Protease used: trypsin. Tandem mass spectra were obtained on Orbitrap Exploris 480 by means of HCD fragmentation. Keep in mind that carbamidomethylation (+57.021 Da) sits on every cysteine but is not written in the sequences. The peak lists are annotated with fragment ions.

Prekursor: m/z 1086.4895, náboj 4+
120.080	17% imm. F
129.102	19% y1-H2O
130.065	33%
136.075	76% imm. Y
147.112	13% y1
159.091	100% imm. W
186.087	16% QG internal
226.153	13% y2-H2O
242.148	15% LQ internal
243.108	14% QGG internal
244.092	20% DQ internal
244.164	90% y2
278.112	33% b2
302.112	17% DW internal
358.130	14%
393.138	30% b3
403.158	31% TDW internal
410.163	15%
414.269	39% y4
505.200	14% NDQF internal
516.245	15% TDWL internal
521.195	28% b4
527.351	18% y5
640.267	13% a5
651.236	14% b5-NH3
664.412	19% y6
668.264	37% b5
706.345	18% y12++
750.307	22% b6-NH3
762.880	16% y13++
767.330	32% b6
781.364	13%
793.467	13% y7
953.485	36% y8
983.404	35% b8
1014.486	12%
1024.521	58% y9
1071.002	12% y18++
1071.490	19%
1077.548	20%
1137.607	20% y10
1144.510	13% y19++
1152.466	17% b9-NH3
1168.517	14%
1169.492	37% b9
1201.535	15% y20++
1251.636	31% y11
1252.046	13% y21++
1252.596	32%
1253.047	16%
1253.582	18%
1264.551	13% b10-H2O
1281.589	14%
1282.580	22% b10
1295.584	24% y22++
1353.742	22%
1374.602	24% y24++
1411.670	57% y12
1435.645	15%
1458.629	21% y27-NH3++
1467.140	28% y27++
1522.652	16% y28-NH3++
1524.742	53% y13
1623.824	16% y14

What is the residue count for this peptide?
Peptide length = 38 residues.

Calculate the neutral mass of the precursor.
4341.929 Da, the result of (m/z minus 1.00728) times 4.

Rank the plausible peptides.
YNDQFVTDWLQGGAGTSTNM[Oxidation]NCNEVLCNLACEHLGLPK 0.99

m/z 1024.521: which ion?
m/z 1024.521 is assigned as y9, that is, the last 9 residues (ACEHLGLPK), charge 1+.

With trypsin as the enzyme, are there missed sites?
Count: 0.

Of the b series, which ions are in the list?
b2, b3, b4, b5, b6, b8, b9 and b10.

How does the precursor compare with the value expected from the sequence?
Compared with the calculated m/z (1086.4870), the error amounts to +2.3 ppm.